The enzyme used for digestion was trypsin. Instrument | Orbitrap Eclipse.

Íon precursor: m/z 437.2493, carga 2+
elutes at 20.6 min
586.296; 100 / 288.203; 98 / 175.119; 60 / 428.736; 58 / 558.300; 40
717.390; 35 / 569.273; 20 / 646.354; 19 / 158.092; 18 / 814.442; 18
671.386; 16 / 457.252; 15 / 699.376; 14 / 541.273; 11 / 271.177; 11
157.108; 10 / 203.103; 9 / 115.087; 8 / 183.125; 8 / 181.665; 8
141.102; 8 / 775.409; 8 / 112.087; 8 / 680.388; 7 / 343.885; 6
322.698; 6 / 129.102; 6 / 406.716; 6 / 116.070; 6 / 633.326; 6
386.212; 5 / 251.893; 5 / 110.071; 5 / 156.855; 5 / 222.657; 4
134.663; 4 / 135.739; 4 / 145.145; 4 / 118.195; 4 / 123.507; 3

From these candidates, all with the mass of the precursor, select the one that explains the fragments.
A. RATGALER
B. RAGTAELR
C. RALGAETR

B, which is RAGTAELR. Count of matched b and y ions: 6 for A, 8 for B and 4 for C.

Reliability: 99%
Assignments:
immonium R-NH3	112.087
y1-H2O	157.108
y1-NH3	158.092
y1	175.119
y2-NH3	271.177
y2	288.203
b4	386.212
prec-NH3^2	428.736
b5	457.252
a6	558.300
b6-NH3	569.273
b6	586.296
y6	646.354
a7	671.386
b7	699.376
y7	717.390